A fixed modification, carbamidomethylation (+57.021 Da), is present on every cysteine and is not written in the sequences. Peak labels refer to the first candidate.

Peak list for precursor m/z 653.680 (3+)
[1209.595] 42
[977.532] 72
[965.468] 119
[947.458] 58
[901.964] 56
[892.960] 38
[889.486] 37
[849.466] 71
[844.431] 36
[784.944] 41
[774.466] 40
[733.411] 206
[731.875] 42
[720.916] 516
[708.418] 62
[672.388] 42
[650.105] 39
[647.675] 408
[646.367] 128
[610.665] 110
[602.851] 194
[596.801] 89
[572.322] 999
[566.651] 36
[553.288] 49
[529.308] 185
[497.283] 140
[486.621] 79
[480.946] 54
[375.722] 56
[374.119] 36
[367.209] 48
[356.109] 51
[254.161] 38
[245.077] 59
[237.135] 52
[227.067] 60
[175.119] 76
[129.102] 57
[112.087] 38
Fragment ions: 112.09: immonium R-NH3; 175.12: y1+; 227.07: b2-H2O+; 245.08: b2+; 254.16: y2-H2O+; 356.11: b3-H2O+; 367.21: y6-NH3++; 374.12: b3+; 375.72: y6++; 497.28: y4+; 529.31: y13+++; 572.32: y14+++; 602.85: y10++; 610.67: y15+++; 647.68: prec-H2O+++; 672.39: y11-NH3++; 708.42: int(PRPIPF); 720.92: y12-NH3++; 731.88: b12++; 733.41: y6-NH3+; 784.94: y13-NH3++; 844.43: b14++; 849.47: y14-NH3++; 892.96: b15++; 947.46: b8-H2O+; 965.47: b8+; 977.53: y8-NH3+; 1209.60: b10+
Leading candidate: EDEQPRPIPFPRPQPR
How sure: 99%
Formula: C87H135N27O25; Share of listed intensity explained: 84%; Backbone bonds with an ion: 9 of 15; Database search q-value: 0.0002; Neutral mass: 1958.018 Da; Peptide ends: one end was not made by the enzyme

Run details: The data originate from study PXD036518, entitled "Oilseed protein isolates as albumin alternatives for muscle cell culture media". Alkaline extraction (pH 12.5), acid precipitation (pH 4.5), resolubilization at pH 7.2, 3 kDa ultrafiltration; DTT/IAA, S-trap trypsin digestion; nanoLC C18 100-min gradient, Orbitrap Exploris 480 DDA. The sample: organism: Glycine max; material: soybean protein isolate; extract: alkaline extraction, acid precipitation, soluble at pH 7.2, ultrafiltration 3 kDa. Cleavage enzyme: trypsin. Measured on Orbitrap Exploris 480 (HCD).